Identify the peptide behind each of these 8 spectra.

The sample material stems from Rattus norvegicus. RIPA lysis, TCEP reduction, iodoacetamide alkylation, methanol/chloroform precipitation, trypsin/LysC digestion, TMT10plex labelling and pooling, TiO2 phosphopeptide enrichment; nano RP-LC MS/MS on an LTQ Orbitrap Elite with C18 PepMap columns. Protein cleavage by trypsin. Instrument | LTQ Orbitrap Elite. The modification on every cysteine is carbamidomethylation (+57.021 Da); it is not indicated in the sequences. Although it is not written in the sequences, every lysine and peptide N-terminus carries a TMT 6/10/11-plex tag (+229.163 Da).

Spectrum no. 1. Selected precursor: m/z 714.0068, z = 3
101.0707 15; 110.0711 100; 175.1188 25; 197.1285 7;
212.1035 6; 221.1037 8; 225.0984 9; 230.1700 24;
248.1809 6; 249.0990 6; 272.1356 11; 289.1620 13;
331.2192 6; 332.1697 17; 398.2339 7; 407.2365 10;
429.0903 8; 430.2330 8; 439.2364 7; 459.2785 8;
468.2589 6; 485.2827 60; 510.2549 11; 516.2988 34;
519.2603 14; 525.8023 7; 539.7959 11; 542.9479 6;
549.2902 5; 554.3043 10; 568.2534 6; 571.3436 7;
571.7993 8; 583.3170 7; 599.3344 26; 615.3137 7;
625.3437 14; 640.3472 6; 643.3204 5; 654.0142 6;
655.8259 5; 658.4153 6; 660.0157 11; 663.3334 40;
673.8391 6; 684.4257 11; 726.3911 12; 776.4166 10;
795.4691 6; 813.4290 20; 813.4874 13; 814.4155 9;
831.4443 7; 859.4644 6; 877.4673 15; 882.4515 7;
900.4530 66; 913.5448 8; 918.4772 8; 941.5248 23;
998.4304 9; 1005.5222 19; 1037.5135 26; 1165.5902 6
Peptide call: TGAGM(ox)ITQHSSTAS(ph)PVNR [99%]
Explained peaks: immonium Q at 101.0707, immonium H at 110.0711, y1 at 175.1188, internal-PV at 197.1285, internal-HS at 225.0984, tag ion at 230.1700, y2-NH3 at 272.1356, y2 at 289.1620, b1 at 331.2192, b3 at 459.2785, y4-NH3 at 468.2589, y4 at 485.2827, b4 at 516.2988, y10-H3PO4²⁺ at 519.2603, y5-H3PO4 at 554.3043, y10²⁺ at 568.2534, b9²⁺ at 571.7993, b5-CH4SO at 599.3344, b10²⁺ at 615.3137, y6-H3PO4 at 625.3437, b5 at 663.3334, y7-H3PO4 at 726.3911, b6 at 776.4166, y8-H3PO4 at 813.4290, b7-H2O at 859.4644, b7 at 877.4673, y9-H3PO4 at 900.4530, b8-CH4SO at 941.5248, y9 at 998.4304, b8 at 1005.5222, y10-H3PO4 at 1037.5135

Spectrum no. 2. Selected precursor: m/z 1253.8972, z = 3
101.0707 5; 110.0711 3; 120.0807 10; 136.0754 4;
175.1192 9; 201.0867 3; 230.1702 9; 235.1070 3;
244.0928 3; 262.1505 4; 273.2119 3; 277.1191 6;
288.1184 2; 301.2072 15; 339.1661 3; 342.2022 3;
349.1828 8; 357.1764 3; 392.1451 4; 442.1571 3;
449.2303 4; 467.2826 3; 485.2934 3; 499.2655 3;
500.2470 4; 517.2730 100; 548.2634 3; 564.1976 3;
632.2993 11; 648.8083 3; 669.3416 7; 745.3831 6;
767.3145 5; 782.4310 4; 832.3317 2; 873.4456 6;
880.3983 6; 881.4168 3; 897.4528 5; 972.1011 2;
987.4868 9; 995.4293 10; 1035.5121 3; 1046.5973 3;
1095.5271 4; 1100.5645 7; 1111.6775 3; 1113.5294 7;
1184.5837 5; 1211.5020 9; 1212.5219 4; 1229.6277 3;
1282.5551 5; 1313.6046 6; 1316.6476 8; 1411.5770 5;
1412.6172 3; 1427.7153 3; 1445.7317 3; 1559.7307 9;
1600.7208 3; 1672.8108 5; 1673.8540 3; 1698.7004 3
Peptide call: APSS(ph)DLDTDAEGDDFELLDQSELNQLDPASSR [90%]; alternatively APS(ph)SDLDTDAEGDDFELLDQSELNQLDPASSR [10%]
Same sequence; the site is what is uncertain.
Explained peaks, taking the likeliest candidate: immonium Q at 101.0707, immonium F at 120.0807, y1 at 175.1192, internal-AE at 201.0867, tag ion at 230.1702, internal-DQ at 244.0928, y2 at 262.1505, a1 at 273.2119, internal-FE at 277.1191, internal-TDA at 288.1184, b1 at 301.2072, internal-LLD at 342.2022, y3 at 349.1828, internal-LDQ at 357.1764, internal-DFE at 392.1451, b3-H2O at 467.2826, b3 at 485.2934, y5-H2O at 499.2655, y5-NH3 at 500.2470, y5 at 517.2730, y6 at 632.2993, b5-H3PO4 at 669.3416, y7 at 745.3831, b5 at 767.3145, b6-H3PO4 at 782.4310, y8 at 873.4456, b6 at 880.3983, b7-H3PO4 at 897.4528, y9 at 987.4868, b7 at 995.4293, y10 at 1100.5645, b9-H3PO4 at 1113.5294, b9 at 1211.5020, b11-H3PO4 at 1313.6046, y12 at 1316.6476, b11 at 1411.5770, y14 at 1559.7307, y15 at 1672.8108

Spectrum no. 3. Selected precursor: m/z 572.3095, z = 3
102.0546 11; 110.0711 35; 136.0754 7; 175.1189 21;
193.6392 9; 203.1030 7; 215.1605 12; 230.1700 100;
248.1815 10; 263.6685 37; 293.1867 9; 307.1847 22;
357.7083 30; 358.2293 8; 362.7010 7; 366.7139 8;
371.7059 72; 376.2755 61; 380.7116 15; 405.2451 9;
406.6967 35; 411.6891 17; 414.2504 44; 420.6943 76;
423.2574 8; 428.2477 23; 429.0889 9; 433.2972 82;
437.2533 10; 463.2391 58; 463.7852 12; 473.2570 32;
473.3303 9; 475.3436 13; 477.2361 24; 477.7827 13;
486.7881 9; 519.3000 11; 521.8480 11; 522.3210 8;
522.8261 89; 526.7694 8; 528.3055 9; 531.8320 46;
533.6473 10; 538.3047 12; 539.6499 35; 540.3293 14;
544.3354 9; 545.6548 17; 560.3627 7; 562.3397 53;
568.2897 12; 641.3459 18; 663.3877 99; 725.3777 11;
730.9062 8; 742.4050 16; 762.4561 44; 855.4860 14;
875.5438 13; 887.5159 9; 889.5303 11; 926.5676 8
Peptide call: RAS(ph)SEIVTEGK [95%]; alternatively RASS(ph)EIVTEGK [5%]
Same sequence; the site is what is uncertain.
Explained peaks, taking the likeliest candidate: immonium E at 102.0546, b1²⁺ at 193.6392, tag ion at 230.1700, b3-H3PO4²⁺ at 263.6685, b4-H3PO4²⁺ at 307.1847, b5-H3PO4²⁺ at 371.7059, y1 at 376.2755, b5-H2O²⁺ at 411.6891, b5²⁺ at 420.6943, b6-H3PO4²⁺ at 428.2477, y2 at 433.2972, b6²⁺ at 477.2361, b7-H3PO4²⁺ at 477.7827, b7²⁺ at 526.7694, b8-H3PO4²⁺ at 528.3055, prec-H3PO4³⁺ at 539.6499, y3 at 562.3397, b8-H2O²⁺ at 568.2897, y4 at 663.3877, b5-H3PO4 at 742.4050, y5 at 762.4561, b6-H3PO4 at 855.4860, y6 at 875.5438

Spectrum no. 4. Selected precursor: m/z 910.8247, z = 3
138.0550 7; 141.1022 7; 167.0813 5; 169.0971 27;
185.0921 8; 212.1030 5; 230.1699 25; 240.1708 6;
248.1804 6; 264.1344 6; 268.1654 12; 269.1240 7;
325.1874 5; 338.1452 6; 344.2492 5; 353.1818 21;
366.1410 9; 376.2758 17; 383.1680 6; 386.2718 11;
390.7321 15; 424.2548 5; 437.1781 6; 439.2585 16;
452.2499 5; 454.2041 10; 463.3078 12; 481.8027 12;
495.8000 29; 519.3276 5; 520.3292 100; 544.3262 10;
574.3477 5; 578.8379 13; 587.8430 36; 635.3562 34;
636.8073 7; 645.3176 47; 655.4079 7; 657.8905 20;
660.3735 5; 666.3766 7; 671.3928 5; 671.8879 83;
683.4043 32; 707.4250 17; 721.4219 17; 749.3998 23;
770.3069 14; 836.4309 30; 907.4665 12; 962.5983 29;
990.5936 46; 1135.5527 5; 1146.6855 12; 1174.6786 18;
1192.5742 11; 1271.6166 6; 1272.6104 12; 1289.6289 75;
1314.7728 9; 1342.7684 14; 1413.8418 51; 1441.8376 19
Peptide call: RPAEPPLPSPAVPGGGNASNNGSK as its M+1 isotope [90%]
Explained peaks: internal-PA-CO at 141.1022, internal-PS-H2O at 167.0813, internal-PA at 169.0971, internal-PS at 185.0921, internal-PGG at 212.1030, tag ion at 230.1699, internal-PAV at 268.1654, internal-PGGG at 269.1240, internal-AVPG at 325.1874, internal-PSPA at 353.1818, y1 at 376.2758, internal-PGGGN at 383.1680, b1 at 386.2718, b5²⁺ at 390.7321, b6²⁺ at 439.2585, internal-PSPAV at 452.2499, internal-PGGGNA at 454.2041, y2 at 463.3078, b7²⁺ at 495.8000, y3 at 520.3292, b8²⁺ at 544.3262, b9-H2O²⁺ at 578.8379, b9²⁺ at 587.8430, a4 at 655.4079, b4-NH3 at 666.3766, b11²⁺ at 671.8879, b4 at 683.4043, b12²⁺ at 721.4219, a7 at 962.5983, b7 at 990.5936, a9 at 1146.6855, b9 at 1174.6786, y12-NH3 at 1271.6166, y12-NH3 isotope at 1272.6104, a11 at 1314.7728, b11 at 1342.7684, a12 at 1413.8418, b12 at 1441.8376

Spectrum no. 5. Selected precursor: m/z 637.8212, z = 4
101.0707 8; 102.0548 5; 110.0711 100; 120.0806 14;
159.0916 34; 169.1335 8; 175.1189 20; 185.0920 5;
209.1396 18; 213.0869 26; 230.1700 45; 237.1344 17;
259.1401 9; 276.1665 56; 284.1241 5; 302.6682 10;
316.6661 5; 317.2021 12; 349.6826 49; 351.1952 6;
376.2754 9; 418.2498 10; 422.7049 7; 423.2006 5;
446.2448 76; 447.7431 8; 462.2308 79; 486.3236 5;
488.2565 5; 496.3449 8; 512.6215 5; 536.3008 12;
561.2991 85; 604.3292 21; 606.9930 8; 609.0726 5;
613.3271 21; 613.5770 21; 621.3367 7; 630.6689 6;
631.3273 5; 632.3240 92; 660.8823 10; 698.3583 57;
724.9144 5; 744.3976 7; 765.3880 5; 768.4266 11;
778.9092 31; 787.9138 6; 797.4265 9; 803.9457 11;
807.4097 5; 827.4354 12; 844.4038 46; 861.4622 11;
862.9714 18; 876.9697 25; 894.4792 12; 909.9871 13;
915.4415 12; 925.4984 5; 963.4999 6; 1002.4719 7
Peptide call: SEWPDASQKS(ph)PVHVGETR [99%]
Explained peaks: immonium Q at 101.0707, immonium E at 102.0548, immonium H at 110.0711, immonium W at 159.0916, y1 at 175.1189, internal-PD-CO at 185.0920, internal-VH-CO at 209.1396, internal-PD at 213.0869, tag ion at 230.1700, internal-VH at 237.1344, y2-NH3 at 259.1401, y2 at 276.1665, internal-PDA at 284.1241, b1 at 317.2021, y6²⁺ at 349.6826, a2 at 418.2498, internal-HVGE at 423.2006, b2 at 446.2448, y8²⁺ at 447.7431, y4 at 462.2308, internal-QK at 486.3236, y5 at 561.2991, a3 at 604.3292, prec-H3PO4⁴⁺ at 613.3271, prec-H3PO4⁴⁺ isotope at 613.5770, b3 at 632.3240, y10-H3PO4²⁺ at 660.8823, y6 at 698.3583, y11-H3PO4²⁺ at 724.9144, b9²⁺ at 744.3976, y11-NH3²⁺ at 765.3880, y12-H3PO4²⁺ at 768.4266, b10-H3PO4²⁺ at 778.9092, y7 at 797.4265, y13-H3PO4²⁺ at 803.9457, b11-H3PO4²⁺ at 827.4354, b5 at 844.4038, y14-H3PO4²⁺ at 861.4622, b12-H3PO4²⁺ at 876.9697, y8 at 894.4792, y15-H3PO4²⁺ at 909.9871, b6 at 915.4415, y9-H3PO4 at 963.4999, b7 at 1002.4719

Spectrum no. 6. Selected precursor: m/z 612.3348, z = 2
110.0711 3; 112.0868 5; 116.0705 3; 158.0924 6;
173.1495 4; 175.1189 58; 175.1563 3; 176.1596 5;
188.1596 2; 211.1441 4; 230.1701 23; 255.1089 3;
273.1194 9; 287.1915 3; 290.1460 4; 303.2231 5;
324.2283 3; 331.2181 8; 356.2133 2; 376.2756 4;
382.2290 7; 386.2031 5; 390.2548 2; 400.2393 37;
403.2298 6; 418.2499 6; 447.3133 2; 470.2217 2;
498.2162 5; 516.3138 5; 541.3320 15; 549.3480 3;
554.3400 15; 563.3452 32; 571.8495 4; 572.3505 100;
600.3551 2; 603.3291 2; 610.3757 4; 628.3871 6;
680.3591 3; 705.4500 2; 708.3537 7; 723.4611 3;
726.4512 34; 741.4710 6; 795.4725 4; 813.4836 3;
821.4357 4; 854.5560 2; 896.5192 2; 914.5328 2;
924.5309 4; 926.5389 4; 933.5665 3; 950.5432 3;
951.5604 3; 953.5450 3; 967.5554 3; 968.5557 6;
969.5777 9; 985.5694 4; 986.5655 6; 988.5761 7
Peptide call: TS(ph)PLLLDR [99%]
Explained peaks: immonium R-NH3 at 112.0868, y1-NH3 at 158.0924, y1 at 175.1189, internal-PL at 211.1441, tag ion at 230.1701, y2-NH3 at 273.1194, y2 at 290.1460, a1 at 303.2231, internal-PLL at 324.2283, b1 at 331.2181, y3-NH3 at 386.2031, b2-H3PO4 at 400.2393, y3 at 403.2298, a2 at 470.2217, b2 at 498.2162, y4 at 516.3138, prec-H3PO4²⁺ at 563.3452, prec-H2O²⁺ at 603.3291, b4-H3PO4 at 610.3757, a4 at 680.3591, b4 at 708.3537, b5-H3PO4 at 723.4611, y6 at 726.4512, y7-H3PO4 at 795.4725, b5 at 821.4357

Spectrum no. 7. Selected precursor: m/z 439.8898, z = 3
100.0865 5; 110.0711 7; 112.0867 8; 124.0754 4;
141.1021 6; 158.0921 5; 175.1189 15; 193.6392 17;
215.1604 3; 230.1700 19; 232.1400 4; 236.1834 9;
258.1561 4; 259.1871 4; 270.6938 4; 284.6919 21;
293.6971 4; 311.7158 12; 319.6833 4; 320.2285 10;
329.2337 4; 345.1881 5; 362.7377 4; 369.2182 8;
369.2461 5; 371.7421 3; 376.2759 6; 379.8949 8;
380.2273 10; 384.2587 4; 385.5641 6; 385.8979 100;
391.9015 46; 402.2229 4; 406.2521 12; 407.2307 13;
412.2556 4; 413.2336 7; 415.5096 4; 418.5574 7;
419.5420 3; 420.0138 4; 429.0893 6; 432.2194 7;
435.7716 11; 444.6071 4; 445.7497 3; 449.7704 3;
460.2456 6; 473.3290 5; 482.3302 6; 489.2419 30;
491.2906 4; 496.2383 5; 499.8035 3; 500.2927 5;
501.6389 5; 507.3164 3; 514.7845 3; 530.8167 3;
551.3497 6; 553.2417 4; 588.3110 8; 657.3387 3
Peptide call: RLS(ph)VGSSM(ox)R [95%]
Explained peaks: immonium R-NH3 at 112.0867, y1-NH3 at 158.0921, y1 at 175.1189, b1²⁺ at 193.6392, tag ion at 230.1700, y2-CH4SO at 258.1561, b3-H3PO4²⁺ at 284.6919, y3-CH4SO at 345.1881, b5-H3PO4²⁺ at 362.7377, b6-H3PO4²⁺ at 406.2521, prec-H3PO4³⁺ at 407.2307, prec-CH4SO³⁺ at 418.5574, y4-CH4SO at 432.2194, b7-H3PO4²⁺ at 449.7704, b2-NH3 at 482.3302, y5-CH4SO at 489.2419, y5 at 553.2417, y6-CH4SO at 588.3110

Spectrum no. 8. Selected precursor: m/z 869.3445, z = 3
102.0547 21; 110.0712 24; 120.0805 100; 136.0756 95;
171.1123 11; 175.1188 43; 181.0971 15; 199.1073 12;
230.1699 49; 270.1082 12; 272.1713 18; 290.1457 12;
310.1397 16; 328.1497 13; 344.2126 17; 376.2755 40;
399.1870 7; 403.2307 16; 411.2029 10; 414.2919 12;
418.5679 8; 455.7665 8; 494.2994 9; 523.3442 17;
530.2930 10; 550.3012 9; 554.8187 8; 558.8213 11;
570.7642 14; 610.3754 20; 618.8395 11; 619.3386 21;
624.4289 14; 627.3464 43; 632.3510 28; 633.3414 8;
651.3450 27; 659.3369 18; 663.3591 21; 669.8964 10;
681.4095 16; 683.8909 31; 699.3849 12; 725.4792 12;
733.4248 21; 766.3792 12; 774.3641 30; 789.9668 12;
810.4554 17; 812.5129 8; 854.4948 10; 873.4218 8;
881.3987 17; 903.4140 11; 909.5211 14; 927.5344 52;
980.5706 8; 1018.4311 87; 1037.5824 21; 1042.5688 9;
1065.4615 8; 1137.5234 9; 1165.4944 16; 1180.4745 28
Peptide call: NWEDEDFYDS(ph)DDDTFLDR [95%]; alternatively NWEDEDFY(ph)DSDDDTFLDR [5%]
Same sequence; the site is what is uncertain.
Explained peaks, taking the likeliest candidate: immonium E at 102.0547, immonium F at 120.0805, immonium Y at 136.0756, y1 at 175.1188, tag ion at 230.1699, y2 at 290.1457, b1 at 344.2126, y3 at 403.2307, b2 at 530.2930, y4 at 550.3012, y5-H2O at 633.3414, y5 at 651.3450, b3 at 659.3369, y6 at 766.3792, b4 at 774.3641, y7 at 881.3987, b5 at 903.4140, b6 at 1018.4311, y9-H3PO4 at 1065.4615, b7 at 1165.4944, y10-H3PO4 at 1180.4745